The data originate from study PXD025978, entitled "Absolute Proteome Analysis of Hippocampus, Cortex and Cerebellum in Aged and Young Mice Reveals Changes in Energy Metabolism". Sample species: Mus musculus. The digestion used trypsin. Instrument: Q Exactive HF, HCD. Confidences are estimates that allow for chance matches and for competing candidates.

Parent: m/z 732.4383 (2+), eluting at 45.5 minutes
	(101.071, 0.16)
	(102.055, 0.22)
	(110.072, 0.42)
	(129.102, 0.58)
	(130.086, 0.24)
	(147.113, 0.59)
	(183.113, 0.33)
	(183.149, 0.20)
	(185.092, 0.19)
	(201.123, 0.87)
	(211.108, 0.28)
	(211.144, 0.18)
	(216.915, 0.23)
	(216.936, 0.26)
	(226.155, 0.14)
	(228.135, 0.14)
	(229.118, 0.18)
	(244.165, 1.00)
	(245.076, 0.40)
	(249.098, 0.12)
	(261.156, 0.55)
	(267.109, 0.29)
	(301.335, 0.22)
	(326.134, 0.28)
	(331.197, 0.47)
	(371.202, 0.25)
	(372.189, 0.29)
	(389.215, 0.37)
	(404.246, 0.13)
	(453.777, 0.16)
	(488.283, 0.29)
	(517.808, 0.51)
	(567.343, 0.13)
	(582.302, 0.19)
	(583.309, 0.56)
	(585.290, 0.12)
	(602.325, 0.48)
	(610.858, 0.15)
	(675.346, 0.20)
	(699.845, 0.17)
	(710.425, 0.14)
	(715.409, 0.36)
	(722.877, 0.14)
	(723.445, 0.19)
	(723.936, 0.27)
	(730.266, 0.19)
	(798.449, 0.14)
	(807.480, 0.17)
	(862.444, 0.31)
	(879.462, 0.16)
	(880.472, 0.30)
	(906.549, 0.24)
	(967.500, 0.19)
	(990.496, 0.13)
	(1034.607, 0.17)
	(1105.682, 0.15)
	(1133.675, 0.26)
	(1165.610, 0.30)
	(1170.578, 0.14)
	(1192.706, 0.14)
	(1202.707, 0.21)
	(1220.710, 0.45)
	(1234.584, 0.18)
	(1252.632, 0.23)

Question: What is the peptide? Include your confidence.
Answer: TSRVHLIVQVSPK (prob. 99%)

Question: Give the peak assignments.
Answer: y1 147.113; y2 244.165; y3 331.197; b7 807.480; b7²⁺ 404.246; b8 906.549; b8²⁺ 453.777; b9 1034.607; b9²⁺ 517.808; b10 1133.675; b10²⁺ 567.343; b11 1220.710; b11²⁺ 610.858; y1-H2O 129.102; y1-NH3 130.086; y2-H2O 226.155; b11-H2O 1202.707; a10 1105.682; immonium Q 101.071; immonium H 110.072
Probable second peptide in the scan: EVDEQM[+15.9949]LNVQNK/2 at m/z 731.85, with b2 229.118; y2 261.156; y3 389.215; y4 488.283; y5 602.325; y6 715.409; y7 862.444; y8 990.496